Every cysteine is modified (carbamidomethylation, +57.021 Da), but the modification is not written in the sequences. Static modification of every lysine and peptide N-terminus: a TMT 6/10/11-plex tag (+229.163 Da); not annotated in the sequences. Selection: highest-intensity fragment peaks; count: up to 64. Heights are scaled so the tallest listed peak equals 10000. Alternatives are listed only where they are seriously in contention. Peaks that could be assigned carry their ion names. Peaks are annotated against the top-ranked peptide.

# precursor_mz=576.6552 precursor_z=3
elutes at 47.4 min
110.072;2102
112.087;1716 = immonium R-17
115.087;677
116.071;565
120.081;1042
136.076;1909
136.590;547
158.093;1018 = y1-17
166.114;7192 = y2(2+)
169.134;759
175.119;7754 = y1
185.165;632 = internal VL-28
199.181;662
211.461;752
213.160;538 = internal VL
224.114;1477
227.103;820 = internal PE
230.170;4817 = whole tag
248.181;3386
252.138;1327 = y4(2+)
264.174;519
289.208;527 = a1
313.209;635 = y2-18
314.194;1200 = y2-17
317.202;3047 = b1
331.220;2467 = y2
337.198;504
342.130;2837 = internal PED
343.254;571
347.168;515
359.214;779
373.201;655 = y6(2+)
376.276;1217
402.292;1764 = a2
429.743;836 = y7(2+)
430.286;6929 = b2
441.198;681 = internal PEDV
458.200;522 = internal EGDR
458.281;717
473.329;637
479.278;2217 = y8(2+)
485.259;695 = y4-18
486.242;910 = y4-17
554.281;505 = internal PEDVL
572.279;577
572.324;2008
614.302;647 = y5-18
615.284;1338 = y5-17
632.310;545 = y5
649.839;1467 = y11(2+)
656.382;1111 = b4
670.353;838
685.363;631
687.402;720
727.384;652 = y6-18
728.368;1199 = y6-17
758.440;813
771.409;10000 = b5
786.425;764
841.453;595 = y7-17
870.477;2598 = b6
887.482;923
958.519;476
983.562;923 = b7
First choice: SIPEDVLIEGDRR - 0.99
Mods: only the fixed ones | Molecular formula: C71[13C]4H127N20[15N]O25 | Explained intensity: 73% | Backbone bonds with an ion: 10 of 12 | Protein match: ABM domain-containing protein (Synpcc7942_0503, Q31QY4) | Neutral mass: 1726.944 Da | Stretches of unproven order: P3-E4, G10-D11

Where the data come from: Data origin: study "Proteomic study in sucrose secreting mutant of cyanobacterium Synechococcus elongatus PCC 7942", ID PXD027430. The sample derives from Synechococcus elongatus PCC 7942 = FACHB-805. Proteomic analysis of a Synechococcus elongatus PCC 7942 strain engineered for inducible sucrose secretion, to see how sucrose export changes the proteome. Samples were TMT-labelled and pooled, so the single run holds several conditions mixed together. Experimental condition: strain: PCC 7942. Protease: trypsin. The peptides were measured on Q Exactive HF.